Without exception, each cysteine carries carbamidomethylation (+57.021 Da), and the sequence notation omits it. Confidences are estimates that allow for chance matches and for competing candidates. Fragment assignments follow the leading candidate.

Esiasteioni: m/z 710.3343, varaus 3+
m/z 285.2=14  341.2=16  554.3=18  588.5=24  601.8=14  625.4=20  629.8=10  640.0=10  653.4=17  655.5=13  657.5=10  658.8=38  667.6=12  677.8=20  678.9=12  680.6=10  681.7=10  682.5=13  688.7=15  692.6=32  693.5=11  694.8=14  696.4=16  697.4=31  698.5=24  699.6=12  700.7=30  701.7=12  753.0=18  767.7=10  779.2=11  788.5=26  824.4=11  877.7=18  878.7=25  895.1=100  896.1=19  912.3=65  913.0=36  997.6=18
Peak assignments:
- 341.2: y4
- 554.3: y6 +GR
- 625.4: y7 +A
- 696.4: y8 +A
- 824.4: y10 +GA
- 655.5: y17++
- 653.4: b18++
- 753.0: b21++ +GAA
- 788.5: b22++ +A
- 895.1: b24++ +GR
Match: GHGGGGTAGPAAGGGGGEGAAAGRPGPA
ID confidence: fairly high
Elemental formula: C85H133N33O32 | Theoretical neutral mass: 2127.9794 Da | Precursor error: +0.8 ppm | Matched intensity: 31% | Neutral mass: 2127.981 Da

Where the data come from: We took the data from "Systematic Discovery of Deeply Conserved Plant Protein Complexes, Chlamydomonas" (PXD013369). Source organism: Chlamydomonas reinhardtii. Proteins were digested with trypsin. The fragment scans are low resolution (about ±0.5 m/z).